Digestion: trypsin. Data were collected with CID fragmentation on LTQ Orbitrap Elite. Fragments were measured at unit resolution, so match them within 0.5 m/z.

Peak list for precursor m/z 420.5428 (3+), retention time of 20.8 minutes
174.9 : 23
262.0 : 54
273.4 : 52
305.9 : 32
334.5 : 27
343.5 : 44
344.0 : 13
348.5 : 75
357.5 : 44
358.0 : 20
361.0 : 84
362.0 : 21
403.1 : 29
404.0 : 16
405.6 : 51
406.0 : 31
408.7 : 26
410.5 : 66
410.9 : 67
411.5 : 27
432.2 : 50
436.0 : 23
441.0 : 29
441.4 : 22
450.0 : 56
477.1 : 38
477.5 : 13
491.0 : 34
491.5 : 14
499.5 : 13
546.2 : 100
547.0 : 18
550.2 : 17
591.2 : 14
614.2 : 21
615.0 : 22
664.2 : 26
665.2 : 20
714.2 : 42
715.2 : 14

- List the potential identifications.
    TGHSMTVNAVSR - very high

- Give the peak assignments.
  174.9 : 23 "y1+"
262.0 : 54 "y2+"
273.4 : 52 "?"
305.9 : 32 "?"
334.5 : 27 "?"
343.5 : 44 "?"
344.0 : 13 "?"
348.5 : 75 "?"
357.5 : 44 "b7++"
358.0 : 20 "?"
361.0 : 84 "y3+"
362.0 : 21 "y3+ 13C"
403.1 : 29 "?"
404.0 : 16 "?"
405.6 : 51 "?"
406.0 : 31 "?"
408.7 : 26 "?"
410.5 : 66 "?"
410.9 : 67 "?"
411.5 : 27 "?"
432.2 : 50 "y4+"
436.0 : 23 "?"
441.0 : 29 "?"
441.4 : 22 "?"
450.0 : 56 "b9++"
477.1 : 38 "?"
477.5 : 13 "?"
491.0 : 34 "?"
491.5 : 14 "?"
499.5 : 13 "b10++"
546.2 : 100 "y5+"
547.0 : 18 "y5+ 13C"
550.2 : 17 "?"
591.2 : 14 "?"
614.2 : 21 "?"
615.0 : 22 "b6+"
664.2 : 26 "?"
665.2 : 20 "?"
714.2 : 42 "b7+"
715.2 : 14 "b7+ 13C"

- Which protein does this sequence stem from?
  Uncharacterized protein (BA011_18620, A0A1B1CCN3, Rhizobium leguminosarum), residues 133 to 144; number of other genes with the same peptide: 9.